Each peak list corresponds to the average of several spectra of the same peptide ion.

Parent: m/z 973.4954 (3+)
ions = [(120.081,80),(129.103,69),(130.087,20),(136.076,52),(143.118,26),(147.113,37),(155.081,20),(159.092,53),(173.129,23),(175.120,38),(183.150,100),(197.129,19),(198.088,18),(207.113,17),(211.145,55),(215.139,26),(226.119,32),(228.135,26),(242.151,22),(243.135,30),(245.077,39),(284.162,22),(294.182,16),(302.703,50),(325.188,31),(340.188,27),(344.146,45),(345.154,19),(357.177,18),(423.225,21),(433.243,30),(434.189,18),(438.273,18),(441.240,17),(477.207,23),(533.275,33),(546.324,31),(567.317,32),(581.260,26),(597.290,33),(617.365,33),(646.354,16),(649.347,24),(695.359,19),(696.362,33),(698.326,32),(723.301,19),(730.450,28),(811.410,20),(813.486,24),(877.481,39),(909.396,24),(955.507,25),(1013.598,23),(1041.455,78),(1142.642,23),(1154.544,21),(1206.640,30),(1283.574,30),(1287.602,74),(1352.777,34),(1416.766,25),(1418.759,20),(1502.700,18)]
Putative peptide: FSQNPAYHTQLSQPIETVM[Oxidation]LALNTAK
Match confidence: high
Modified residues: oxidation on M19; Elemental formula: C129H204N34O41S; Theoretical neutral mass: 2917.4644 Da; Cleavages seen: 10 of 25; Organism: Escherichia coli; Order not fixed by the main ion series: F1-N4, P5-L11, S12-Q13, P14-I15, E16-V18, N23-A25
Identified fragments: 147.113: y1 +K | 433.243: y4 +NTA | 546.324: y5 +L | 617.365: y6 +A | 730.450: y7 +L | 877.481: y8 +M[Oxidation] | 1206.640: y11 +ETV | 1416.766: y13 +PI | 477.207: b4 | 1287.602: b11 | 1502.700: b13 +SQ | 129.103: y1-H2O | 130.087: y1-NH3 | 813.486: y8-CH4SO | 1013.598: y10-CH4SO | 1142.642: y11-CH4SO | 1352.777: y13-CH4SO | 345.154: b3-H2O | 207.113: a2 | 340.188: internal PIE | 441.240: internal PIET | 698.326: internal PAYHTQ | 120.081: imm. F | 136.076: imm. Y

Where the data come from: Sample source (organism): Escherichia coli. Spectra were acquired by HCD fragmentation.